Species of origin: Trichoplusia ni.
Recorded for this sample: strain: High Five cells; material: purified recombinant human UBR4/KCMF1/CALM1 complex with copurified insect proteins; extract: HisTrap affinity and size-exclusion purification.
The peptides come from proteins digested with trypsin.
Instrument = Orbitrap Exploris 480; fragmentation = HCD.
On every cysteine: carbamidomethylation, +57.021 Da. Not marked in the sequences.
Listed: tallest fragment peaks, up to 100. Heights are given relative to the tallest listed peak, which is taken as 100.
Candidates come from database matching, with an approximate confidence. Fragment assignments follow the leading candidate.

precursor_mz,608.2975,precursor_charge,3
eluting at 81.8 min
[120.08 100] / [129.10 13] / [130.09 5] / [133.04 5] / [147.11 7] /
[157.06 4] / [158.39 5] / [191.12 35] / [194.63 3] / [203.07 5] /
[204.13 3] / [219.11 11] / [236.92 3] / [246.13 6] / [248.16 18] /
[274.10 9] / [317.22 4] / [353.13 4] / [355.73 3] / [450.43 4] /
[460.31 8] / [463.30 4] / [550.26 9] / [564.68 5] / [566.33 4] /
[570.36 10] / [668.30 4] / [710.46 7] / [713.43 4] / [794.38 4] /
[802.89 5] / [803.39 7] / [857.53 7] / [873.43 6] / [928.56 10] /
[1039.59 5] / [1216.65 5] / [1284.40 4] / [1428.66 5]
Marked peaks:
| m/z | ion |
|---|---|
| 147.11 | y1 |
| 248.16 | y2 |
| 460.31 | y4 |
| 710.46 | y6 |
| 355.73 | y6^2+ |
| 857.53 | y7 |
| 928.56 | y8 |
| 1216.65 | y10 |
| 802.89 | y14^2+ |
| 219.11 | b2 |
| 129.10 | y1-H2O |
| 130.09 | y1-NH3 |
| 1039.59 | y9-NH3 |
| 794.38 | y14-NH3^2+ |
| 191.12 | a2 |
| 203.07 | internal-SD |
| 274.10 | internal-ASD |
| 463.30 | internal-HLLV |
| 120.08 | imm. F |
| 133.04 | imm. C(cam) |
| 803.39 | y14^2+ 13C |
ID: FASDADCQAFHLLVTK
ID confidence: very strong
Modified residues: only the fixed ones
Formula: C81H123N21O25S
Precursor mass error: -0.7 ppm
Explained intensity: 76%
Protein match: type I protein arginine methyltransferase (LOC113494393, A0A7E5VJN9)
Protein positions: 85-100
Taxon: Trichoplusia ni
Measured neutral mass: 1821.871 Da
Residues the ladder does not order: F1-A2, S3-D6, C7-Q8, H11-L12, L13-V14